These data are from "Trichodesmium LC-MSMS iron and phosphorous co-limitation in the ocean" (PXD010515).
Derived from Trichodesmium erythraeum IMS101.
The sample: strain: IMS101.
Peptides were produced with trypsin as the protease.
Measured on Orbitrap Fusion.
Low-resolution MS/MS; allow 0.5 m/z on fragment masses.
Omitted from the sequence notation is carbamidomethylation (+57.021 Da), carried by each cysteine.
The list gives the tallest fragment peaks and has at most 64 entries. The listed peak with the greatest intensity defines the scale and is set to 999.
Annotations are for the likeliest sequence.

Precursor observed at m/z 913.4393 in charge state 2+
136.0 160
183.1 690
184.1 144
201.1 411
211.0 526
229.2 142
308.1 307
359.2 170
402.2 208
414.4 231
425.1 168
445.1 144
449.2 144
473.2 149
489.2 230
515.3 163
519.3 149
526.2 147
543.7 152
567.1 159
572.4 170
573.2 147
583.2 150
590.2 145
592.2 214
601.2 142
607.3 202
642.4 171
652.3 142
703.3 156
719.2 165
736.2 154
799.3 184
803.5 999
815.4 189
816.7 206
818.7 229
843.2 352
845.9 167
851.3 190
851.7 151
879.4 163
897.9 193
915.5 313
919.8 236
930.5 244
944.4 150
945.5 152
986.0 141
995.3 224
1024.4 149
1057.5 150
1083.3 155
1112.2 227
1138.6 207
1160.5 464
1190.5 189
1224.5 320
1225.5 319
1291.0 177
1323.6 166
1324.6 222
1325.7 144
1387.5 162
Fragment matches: 402.2 y4 | 515.3 y5 +L | 572.4 y6 +G | 879.4 y8 +M[+15.9949]C | 1224.5 y11 +SEE | 1387.5 y12 +Y | 799.3 y14++ +PL | 229.2 b2 +EV | 211.0 b2-H2O | 308.1 b3-H2O | 201.1 a2 | 136.0 immonium Y
Candidate: EVPLYSEEM[+15.9949]CGLAALK (0.99)
Chemical formula: C79H128N18O27S2
Calculated monoisotopic mass: 1824.8638 Da
Precursor error: +0.1 ppm
Matched intensity: 21%
Bond coverage: 7 of 15
Source protein: arsenite-transporting ATPase (Tery_0013, Q11AD6)
Organism: Trichodesmium erythraeum
Residues whose order the peaks leave open: E1-V2, P3-L4, S6-E8, M9-C10, A13-K16